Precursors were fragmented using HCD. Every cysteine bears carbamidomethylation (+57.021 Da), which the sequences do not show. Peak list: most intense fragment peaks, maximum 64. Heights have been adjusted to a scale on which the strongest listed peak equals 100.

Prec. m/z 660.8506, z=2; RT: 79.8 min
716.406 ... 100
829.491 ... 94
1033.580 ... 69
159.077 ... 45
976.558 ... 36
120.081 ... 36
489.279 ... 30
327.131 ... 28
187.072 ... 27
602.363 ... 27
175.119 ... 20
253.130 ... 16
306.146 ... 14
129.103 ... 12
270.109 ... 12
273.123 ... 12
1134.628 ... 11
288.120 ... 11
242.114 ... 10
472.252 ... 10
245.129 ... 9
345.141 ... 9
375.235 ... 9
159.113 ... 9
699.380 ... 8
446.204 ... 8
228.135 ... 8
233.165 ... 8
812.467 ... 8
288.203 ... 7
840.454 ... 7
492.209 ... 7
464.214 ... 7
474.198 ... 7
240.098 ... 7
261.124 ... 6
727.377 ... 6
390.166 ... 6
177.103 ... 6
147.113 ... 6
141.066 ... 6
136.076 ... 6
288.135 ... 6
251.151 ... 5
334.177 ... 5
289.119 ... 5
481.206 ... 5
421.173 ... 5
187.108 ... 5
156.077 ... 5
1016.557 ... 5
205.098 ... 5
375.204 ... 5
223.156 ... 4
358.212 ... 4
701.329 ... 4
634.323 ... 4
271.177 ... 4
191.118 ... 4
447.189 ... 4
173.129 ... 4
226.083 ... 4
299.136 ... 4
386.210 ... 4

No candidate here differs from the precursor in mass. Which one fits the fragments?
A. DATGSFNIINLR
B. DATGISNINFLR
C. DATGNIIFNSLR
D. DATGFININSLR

Candidate D, DATGFININSLR.

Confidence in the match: 0.99
What each peak is: 716.41 is y6, 829.49 is y7, 1033.58 is y9, 159.08 is a2, 976.56 is y8, 120.08 is F immonium, 489.28 is y4, 327.13 is b4-H2O, 187.07 is b2, 602.36 is y5, 175.12 is y1, 306.15 is int TGF, 270.11 is b3-H2O, 1134.63 is y10, 288.12 is b3, 472.25 is y4-NH3, 345.14 is b4, 375.24 is y3, 699.38 is y6-NH3, 228.14 is int IN, 812.47 is y7-NH3, 288.20 is y2, 492.21 is b5, 464.21 is a5, 474.20 is b5-H2O, 177.10 is int GF-CO, 288.14 is int TGF-H2O, 1016.56 is y9-NH3, 205.10 is int GF, 375.20 is int FIN, 358.21 is y3-NH3, 701.33 is b7-H2O, 271.18 is y2-NH3